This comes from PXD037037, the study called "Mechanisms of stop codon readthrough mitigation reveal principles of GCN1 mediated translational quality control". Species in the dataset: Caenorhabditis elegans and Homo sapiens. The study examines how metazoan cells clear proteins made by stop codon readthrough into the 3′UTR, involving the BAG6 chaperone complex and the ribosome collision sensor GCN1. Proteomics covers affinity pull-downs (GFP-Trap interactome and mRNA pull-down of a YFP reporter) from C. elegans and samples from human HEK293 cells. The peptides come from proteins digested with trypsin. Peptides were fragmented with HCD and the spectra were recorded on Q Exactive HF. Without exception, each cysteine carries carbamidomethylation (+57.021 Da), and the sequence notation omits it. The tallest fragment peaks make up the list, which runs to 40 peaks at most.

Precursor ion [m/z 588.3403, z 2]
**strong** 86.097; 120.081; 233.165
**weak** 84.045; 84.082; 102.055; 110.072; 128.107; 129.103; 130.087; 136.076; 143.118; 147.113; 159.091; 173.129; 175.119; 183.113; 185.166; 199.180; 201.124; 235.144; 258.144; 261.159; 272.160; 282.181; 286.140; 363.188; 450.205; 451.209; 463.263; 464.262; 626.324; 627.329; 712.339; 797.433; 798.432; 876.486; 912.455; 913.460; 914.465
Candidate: VTVADAM(+15.99)LLVK
Conf.: fairly high
Share of listed intensity explained: 34%
Species: Caenorhabditis elegans
Neutral mass: 1174.666 Da
Fragment matches:
* 86.097 = immonium L/I
* 147.113 = y1
* 173.129 = a2
* 129.103 = y1-H2O
* 201.124 = b2
* 286.140 = int. VAD
* 130.087 = y1-NH3
* 84.082 = immonium K-NH3
* 183.113 = b2-H2O
* 282.181 = b3-H2O
* 876.486 = y8
* 272.160 = int. TVA